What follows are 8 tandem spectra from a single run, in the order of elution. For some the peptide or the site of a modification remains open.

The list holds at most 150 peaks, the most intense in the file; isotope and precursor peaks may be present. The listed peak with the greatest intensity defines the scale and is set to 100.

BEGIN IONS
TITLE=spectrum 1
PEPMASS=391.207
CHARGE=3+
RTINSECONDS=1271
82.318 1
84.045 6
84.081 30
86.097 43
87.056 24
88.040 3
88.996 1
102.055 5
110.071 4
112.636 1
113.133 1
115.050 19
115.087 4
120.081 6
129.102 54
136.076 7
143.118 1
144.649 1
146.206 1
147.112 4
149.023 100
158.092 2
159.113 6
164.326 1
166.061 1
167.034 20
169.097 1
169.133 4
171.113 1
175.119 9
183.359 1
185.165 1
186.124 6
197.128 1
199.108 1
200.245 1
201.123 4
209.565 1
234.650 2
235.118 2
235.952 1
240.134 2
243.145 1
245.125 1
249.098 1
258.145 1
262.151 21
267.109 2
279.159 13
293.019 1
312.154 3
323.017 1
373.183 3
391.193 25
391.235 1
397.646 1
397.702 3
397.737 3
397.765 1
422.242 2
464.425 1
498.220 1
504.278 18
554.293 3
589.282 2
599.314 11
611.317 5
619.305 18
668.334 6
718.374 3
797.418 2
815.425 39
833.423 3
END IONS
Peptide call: GGGGKPVDLESR, very strong
Order not fixed by the main ion series: G3-K5, L9-E10
Fragment annotation:
imm. E-H2O	84.045
imm. K-NH3	84.081
imm. L/I	86.097
a2	87.056
imm. D	88.040
imm. E	102.055
b2	115.050
y1-NH3	158.092
y1	175.119
internal-GGK	243.145
y2-NH3	245.125
y2	262.151
internal-PVD	312.154
y3-H2O	373.183
y4	504.278
y5	619.305
b8	668.334
y6	718.374
y7-H2O	797.418
y7	815.425

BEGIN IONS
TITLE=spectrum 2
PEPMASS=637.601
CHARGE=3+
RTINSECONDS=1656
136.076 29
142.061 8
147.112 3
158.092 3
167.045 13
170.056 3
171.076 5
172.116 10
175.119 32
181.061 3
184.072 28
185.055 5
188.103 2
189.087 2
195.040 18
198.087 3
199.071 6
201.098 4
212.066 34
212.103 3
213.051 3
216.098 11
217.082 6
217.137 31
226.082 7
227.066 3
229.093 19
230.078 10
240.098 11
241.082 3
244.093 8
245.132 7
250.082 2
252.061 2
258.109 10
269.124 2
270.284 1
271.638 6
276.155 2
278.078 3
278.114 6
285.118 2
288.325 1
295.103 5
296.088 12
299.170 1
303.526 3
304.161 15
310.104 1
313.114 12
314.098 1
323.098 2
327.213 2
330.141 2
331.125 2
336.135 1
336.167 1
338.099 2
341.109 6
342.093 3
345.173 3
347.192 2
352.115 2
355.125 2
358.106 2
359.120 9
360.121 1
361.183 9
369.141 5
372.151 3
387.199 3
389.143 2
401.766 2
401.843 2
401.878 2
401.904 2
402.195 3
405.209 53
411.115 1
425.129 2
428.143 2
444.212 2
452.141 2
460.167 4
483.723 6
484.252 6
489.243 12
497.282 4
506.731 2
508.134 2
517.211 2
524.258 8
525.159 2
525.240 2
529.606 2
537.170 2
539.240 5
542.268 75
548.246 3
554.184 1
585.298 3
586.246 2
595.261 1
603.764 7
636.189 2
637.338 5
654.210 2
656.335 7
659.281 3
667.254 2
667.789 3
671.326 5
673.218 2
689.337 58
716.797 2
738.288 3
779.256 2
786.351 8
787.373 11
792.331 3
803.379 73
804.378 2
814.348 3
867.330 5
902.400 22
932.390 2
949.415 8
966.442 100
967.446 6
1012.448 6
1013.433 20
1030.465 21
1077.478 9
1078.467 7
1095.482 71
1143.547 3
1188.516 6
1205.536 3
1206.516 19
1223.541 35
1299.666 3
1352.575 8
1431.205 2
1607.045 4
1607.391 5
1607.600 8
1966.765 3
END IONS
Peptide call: NNTDNEQEYNFHTER, very strong
Order not fixed by the main ion series: D4-N5
Fragment annotation:
imm. Y	136.076
y1-NH3	158.092
y1	175.119
internal-NT-CO	188.103
internal-TD-CO	189.087
internal-NT-H2O	198.087
internal-TD-H2O	199.071
a2	201.098
b2-NH3	212.066
internal-NT	216.098
internal-TD	217.082
internal-NE-H2O	226.082
b2	229.093
internal-DN	230.078
internal-EQ-H2O	240.098
internal-NE	244.093
internal-EQ	258.109
y4 2+	271.638
internal-YN	278.114
y2	304.161
b3-NH3	313.114
b3	330.141
internal-NTD	331.125
y5-H2O 2+	336.167
internal-DNE-H2O	341.109
y5 2+	345.173
internal-DNE	359.120
internal-DNE M+1	360.121
internal-NEQ	372.151
y3-H2O	387.199
y6 2+	402.195
y3	405.209
b4-NH3	428.143
internal-TDNE	460.167
y7 2+	483.723
y4-H2O	524.258
y4-NH3	525.240
y8-H2O 2+	539.240
y4	542.268
y8 2+	548.246
y9-NH3 2+	603.764
y10-H2O 2+	667.789
y5-H2O	671.326
y5	689.337
y6-NH3	786.351
y6	803.379
y6 M+1	804.378
y7-NH3	949.415
y7	966.442
y7 M+1	967.446
y8-H2O	1077.478
y8-NH3	1078.467
y8	1095.482
y9-H2O	1205.536
y9-NH3	1206.516
y9	1223.541
y10	1352.575

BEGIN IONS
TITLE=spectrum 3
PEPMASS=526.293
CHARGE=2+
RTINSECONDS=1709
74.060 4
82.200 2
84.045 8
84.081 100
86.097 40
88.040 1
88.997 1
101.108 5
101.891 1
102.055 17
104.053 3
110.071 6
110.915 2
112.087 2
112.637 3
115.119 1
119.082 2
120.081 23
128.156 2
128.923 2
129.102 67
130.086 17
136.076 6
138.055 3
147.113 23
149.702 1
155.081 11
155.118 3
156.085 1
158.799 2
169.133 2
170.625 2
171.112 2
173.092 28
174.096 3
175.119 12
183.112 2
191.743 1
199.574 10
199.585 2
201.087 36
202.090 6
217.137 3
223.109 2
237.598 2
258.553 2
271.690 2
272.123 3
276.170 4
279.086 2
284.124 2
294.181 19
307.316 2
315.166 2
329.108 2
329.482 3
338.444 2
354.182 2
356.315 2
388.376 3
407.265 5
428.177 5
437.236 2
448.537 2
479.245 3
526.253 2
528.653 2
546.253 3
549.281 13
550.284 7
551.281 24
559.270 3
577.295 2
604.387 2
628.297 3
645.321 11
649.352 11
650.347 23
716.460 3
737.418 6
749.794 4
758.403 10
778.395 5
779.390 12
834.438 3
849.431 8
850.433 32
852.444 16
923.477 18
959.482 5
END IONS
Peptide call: KADSGSVLFK, very strong
Order not fixed by the main ion series: S4-S6
Fragment annotation:
imm. K-NH3	84.081
imm. L/I	86.097
imm. D	88.040
a1	101.108
imm. F	120.081
y1-H2O	129.102
y1-NH3	130.086
y1	147.113
b2-NH3	183.112
y2-H2O	276.170
y2	294.181
b3	315.166
y3	407.265
b6	546.253
b7-NH3	628.297
b7	645.321
y7	737.418
b8	758.403
y8-H2O	834.438
y8	852.444
y9	923.477

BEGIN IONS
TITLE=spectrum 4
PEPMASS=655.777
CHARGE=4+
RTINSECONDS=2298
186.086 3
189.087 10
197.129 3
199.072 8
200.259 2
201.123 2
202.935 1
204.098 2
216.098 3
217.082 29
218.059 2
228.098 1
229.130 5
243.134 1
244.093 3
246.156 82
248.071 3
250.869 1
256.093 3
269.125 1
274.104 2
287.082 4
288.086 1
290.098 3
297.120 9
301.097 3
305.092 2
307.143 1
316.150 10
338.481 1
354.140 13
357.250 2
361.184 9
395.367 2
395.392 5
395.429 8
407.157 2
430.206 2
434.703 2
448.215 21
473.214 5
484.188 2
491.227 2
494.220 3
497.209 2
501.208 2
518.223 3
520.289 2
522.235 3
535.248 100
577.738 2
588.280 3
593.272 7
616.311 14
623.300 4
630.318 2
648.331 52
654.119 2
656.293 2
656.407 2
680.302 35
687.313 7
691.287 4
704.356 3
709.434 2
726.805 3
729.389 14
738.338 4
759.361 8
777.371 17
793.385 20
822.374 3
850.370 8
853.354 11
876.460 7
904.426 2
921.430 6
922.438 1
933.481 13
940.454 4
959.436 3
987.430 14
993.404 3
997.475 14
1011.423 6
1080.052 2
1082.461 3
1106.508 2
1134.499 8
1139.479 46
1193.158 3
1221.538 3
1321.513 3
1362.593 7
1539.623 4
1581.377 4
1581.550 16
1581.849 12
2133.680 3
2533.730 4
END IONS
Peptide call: SEVYHAYHFSC(cam)ASC(cam)GSELSSDAR, very strong
Order not fixed by the main ion series: S1-E2, Y4-A6, G15-S16, A22-R23
Fragment annotation:
a2	189.087
b2-H2O	199.072
internal-LS	201.123
y4-NH3 2+	216.098
b2	217.082
internal-C(cam)G	218.059
y2-NH3	229.130
internal-EL	243.134
y2	246.156
internal-SC(cam)	248.071
internal-GSE-H2O	256.093
internal-GSE	274.104
internal-SC(cam)G-H2O	287.082
internal-SC(cam)G-H2O M+1	288.086
internal-SSD	290.098
internal-SC(cam)G	305.092
b3	316.150
y3	361.184
y4-H2O	430.206
y4	448.215
b8 2+	494.220
y5-NH3	518.223
y5	535.248
y6-H2O	630.318
y6	648.331
b6	687.313
b11 2+	691.287
b12 2+	726.805
y7-H2O	759.361
y7	777.371
a7	822.374
b7	850.370
y9	921.430
y9 M+1	922.438
a8	959.436
b8	987.430
a9	1106.508
b9	1134.499
b10	1221.538
b13	1539.623
Probable co-eluting peptide: EGQGFISAAEM(ox)R [z=2] - y4 522.235, y5 593.272, y6 680.302, y7 793.385, y8 940.454, y9 997.475

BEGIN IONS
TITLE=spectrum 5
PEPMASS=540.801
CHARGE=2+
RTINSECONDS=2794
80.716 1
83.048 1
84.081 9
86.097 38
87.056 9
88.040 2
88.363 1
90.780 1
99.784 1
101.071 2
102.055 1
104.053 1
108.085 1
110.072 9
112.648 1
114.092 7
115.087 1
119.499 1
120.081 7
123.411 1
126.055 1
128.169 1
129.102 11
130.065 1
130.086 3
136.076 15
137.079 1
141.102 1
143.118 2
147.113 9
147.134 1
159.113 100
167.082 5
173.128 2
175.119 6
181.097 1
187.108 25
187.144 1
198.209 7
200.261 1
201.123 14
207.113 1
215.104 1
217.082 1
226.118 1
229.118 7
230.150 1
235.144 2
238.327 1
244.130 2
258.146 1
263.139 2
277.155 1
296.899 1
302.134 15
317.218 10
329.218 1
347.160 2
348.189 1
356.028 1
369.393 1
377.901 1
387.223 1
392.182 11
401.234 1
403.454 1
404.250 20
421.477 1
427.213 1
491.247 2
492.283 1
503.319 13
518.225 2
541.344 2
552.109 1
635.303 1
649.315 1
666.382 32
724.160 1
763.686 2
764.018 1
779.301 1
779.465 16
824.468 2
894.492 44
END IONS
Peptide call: SVDIYVSGLK, very strong
Order not fixed by the main ion series: S1-V2, G8-L9
Fragment annotation:
imm. K-NH3	84.081
imm. L/I	86.097
imm. D	88.040
y1-H2O	129.102
y1-NH3	130.086
imm. Y	136.076
imm. Y M+1	137.079
y1	147.113
a2	159.113
b2	187.108
internal-DI-CO	201.123
internal-VD	215.104
internal-VSG-H2O	226.118
internal-DI	229.118
internal-YV-CO	235.144
internal-VSG	244.130
internal-SGL	258.146
internal-YV	263.139
internal-IY	277.155
b3	302.134
y3	317.218
y4-NH3	387.223
internal-DIY	392.182
y4	404.250
internal-VDIY	491.247
y5	503.319
y6	666.382
y7	779.465
y8	894.492

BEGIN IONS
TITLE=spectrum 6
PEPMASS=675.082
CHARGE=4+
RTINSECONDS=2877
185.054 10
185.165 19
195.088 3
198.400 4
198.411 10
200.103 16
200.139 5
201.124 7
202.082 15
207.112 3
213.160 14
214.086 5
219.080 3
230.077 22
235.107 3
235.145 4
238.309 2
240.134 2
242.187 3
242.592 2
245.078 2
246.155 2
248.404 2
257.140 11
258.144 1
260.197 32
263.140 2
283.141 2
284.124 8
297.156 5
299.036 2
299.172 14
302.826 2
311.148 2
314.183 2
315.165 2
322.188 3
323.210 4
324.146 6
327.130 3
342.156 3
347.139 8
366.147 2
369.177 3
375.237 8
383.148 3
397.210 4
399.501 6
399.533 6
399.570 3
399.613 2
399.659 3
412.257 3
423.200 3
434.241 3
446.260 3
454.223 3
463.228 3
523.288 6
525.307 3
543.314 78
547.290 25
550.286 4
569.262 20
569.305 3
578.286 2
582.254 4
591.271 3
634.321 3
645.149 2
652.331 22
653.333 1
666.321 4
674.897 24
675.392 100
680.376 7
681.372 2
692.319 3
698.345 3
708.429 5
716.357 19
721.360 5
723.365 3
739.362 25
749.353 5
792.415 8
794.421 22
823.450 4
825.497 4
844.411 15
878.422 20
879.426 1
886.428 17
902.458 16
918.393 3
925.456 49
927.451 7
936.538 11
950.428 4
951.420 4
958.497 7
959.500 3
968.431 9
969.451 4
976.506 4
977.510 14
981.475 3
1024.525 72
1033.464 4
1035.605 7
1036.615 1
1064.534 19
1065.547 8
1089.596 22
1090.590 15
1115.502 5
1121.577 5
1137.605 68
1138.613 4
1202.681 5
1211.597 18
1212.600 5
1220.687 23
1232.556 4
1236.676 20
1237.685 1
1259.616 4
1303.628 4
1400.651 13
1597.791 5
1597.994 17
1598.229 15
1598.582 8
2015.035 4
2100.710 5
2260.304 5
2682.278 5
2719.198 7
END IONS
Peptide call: NDPPKEAESFM(ox)AQVIVMNHPGEIK, very strong
Order not fixed by the main ion series: N1-D2, P4-S9, M11-Q13, G21-E22, I23-K24
Fragment annotation:
internal-VI-CO	185.165
internal-AQ	200.103
a2	202.082
internal-SF-CO	207.112
internal-VI	213.160
internal-M(ox)A	219.080
b2	230.077
internal-SF	235.107
internal-KE-H2O	240.134
y2-H2O	242.187
internal-KE	258.144
y2	260.197
internal-PGE	284.124
internal-AQV	299.172
internal-PPK	323.210
b3	327.130
internal-M(ox)AQ	347.139
internal-FM(ox)A	366.147
internal-MNH	383.148
internal-PGEI	397.210
internal-AQVI	412.257
y4	446.260
y8-H2O 2+	454.223
y8 2+	463.228
internal-PPKEA	523.288
y5-H2O	525.307
y5	543.314
y10 2+	569.305
internal-PPKEAE	652.331
internal-PPKEAE M+1	653.333
y6	680.376
y7	794.421
b16-NH3 2+	878.422
y8	925.456
b9-H2O	950.428
b9	968.431
y9	1024.525
b10	1115.502
y10	1137.605
y10 M+1	1138.613
y11	1236.676
y11 M+1	1237.685

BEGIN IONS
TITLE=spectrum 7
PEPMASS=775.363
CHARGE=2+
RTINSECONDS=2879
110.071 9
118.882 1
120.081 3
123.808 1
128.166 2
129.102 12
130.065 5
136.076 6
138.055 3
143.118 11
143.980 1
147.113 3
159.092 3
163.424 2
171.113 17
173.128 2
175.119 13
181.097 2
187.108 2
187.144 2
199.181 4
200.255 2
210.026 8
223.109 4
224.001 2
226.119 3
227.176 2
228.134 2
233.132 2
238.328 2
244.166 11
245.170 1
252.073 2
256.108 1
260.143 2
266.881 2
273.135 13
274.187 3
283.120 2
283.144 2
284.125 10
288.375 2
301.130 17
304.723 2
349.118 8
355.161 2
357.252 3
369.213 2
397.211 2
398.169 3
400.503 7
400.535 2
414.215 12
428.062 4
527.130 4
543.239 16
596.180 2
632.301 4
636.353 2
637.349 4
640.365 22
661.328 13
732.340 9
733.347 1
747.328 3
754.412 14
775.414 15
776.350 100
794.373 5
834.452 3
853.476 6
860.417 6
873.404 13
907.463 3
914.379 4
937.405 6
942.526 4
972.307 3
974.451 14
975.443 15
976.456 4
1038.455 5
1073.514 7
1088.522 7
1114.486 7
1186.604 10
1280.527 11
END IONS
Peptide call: SNM(ox)IIDLDDNEVR, strong
Order not fixed by the main ion series: S1-M3, D9-E11
Fragment annotation:
y1	175.119
y2	274.187
b3	349.118
y5	632.301
y6	747.328
y7	860.417
y8	975.443
y9	1088.522

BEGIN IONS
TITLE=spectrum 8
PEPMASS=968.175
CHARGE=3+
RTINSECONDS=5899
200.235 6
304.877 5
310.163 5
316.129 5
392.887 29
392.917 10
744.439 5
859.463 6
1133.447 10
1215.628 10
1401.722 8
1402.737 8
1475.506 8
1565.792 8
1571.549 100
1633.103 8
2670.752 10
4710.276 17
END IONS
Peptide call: VAWEQLFTLLHYSVNEIDNQILTR, weak
Fragment annotation:
y6	744.439
y7	859.463
y10	1215.628
y12	1401.722
y12 M+1	1402.737

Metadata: The sample originates from Schistosoma mansoni. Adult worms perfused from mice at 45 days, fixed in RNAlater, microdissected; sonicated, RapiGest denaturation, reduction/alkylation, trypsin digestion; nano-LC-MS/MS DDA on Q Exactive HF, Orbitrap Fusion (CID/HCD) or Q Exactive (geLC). Experimental condition: material: esophageal fragment; time: adult, 45 days after mouse infection. The sample was digested using trypsin.